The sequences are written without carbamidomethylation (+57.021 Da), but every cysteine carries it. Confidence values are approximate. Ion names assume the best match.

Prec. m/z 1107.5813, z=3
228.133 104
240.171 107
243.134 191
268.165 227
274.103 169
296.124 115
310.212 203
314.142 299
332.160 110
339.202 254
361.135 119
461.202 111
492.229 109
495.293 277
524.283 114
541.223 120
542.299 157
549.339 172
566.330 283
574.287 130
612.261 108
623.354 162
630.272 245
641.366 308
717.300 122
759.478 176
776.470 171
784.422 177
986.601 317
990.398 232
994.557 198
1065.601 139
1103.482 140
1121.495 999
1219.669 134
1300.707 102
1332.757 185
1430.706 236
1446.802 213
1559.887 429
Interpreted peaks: 228.133 (b2), 243.134 (y2-H2O), 268.165 (int(LPG)), 274.103 (int(SGE)), 310.212 (int(PLV)), 332.160 (int(PSF)), 339.202 (int(PGIA)), 361.135 (int(SSGE)), 461.202 (int(PSEF)), 492.229 (y5), 495.293 (b5), 542.299 (int(PSFPL)), 549.339 (int(PGIAPL)), 566.330 (b6), 574.287 (int(PSEFL)), 641.366 (int(PSFPLV)), 776.470 (b8), 986.601 (b10), 1103.482 (y12-H2O), 1121.495 (y12), 1430.706 (y15), 1446.802 (b14), 1559.887 (b15)
Candidate: NLPGIAPLPLPSEFLPSFPLVPESSSAASSGEL - probable, 90%
PTMs: none
Elemental formula: C153H238N34O48
Calculated mass: 3319.7228 Da
Source protein: Golgi reassembly-stacking protein 2 (GORASP2, Q9H8Y8)
Location: 351-383
Taxon: Homo sapiens

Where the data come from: The biological material was derived from Homo sapiens. Sample details: material: high-grade serous ovarian tumour tissue; clinical group: high-grade serous ovarian cancer. The fragmentation method was HCD.